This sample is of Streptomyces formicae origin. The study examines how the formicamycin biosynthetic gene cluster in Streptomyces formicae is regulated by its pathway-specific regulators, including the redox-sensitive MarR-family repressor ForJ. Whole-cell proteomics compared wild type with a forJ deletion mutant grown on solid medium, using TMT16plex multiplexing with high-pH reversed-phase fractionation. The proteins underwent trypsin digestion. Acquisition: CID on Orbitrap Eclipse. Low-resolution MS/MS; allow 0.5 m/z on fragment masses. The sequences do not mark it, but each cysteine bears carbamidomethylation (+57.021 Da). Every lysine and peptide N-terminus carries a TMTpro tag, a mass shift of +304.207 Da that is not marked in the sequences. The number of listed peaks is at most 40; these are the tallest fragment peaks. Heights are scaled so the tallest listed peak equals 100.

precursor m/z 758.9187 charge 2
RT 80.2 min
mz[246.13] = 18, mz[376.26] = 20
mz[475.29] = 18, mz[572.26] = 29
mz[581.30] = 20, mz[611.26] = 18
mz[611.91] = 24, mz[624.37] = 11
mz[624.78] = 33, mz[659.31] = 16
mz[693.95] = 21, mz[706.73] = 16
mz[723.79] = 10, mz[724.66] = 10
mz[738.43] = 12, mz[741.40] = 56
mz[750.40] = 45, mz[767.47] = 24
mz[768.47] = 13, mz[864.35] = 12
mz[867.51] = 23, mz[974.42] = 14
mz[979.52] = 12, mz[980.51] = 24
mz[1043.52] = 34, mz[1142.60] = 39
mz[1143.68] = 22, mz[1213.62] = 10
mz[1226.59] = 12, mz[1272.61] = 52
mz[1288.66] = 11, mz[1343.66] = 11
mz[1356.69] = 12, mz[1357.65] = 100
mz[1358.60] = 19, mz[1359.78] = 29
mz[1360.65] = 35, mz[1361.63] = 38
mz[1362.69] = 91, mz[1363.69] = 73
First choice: AVYEVLYEAR, probability 0.90
PTMs: only the fixed ones
Monoisotopic mass: 1515.8258 Da
Mass error: -1.9 ppm
Taxon: Streptomyces formicae
Interpreted peaks: 750.40 y6, 1142.60 b7, 767.47 b4, 1143.68 b7 isotope, 376.26 b1, 246.13 y2, 475.29 b2, 768.47 b4 isotope, 979.52 b6